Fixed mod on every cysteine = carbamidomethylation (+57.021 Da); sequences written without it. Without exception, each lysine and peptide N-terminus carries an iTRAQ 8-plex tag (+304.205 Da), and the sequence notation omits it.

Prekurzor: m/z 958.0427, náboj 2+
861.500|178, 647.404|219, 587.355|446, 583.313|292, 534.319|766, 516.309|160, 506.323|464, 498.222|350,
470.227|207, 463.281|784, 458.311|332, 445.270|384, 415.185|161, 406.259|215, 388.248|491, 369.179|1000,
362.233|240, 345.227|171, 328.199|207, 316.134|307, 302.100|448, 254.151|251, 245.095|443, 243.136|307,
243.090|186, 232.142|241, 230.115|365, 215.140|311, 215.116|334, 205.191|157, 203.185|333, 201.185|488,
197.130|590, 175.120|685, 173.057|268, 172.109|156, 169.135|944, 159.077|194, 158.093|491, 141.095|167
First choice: TGAIVDVPVGDELLGR
How sure: 0.99
Formula: C77[13C]7H143N22[15N]O27 | Precursor mass error: -1.1 ppm | Share of listed intensity explained: 73% | Bonds covered: 10 of 15 | Measured neutral mass: 1914.071 Da
Fragment assignments: 158.09 y1-NH3, 169.14 internal VP-CO, 173.06 internal GD, 175.12 y1, 197.13 internal VP, 215.12 y2-NH3, 215.14 internal EL-CO, 232.14 y2, 243.14 internal EL, 254.15 internal PVG, 302.10 internal GDE, 328.20 y3-NH3, 345.23 y3, 369.18 internal PVGD, 406.26 b1, 415.19 internal GDEL, 445.27 b2-H2O, 458.31 y4, 463.28 b2, 498.22 internal PVGDE, 506.32 a3, 516.31 b3-H2O, 534.32 b3, 587.36 y5, 647.40 b4, 861.50 b6

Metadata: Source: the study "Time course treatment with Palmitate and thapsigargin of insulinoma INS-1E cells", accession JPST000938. Organism of origin: Rattus rattus. The enzyme used for digestion was trypsin. Spectra from LTQ Orbitrap Velos, fragmentation method HCD.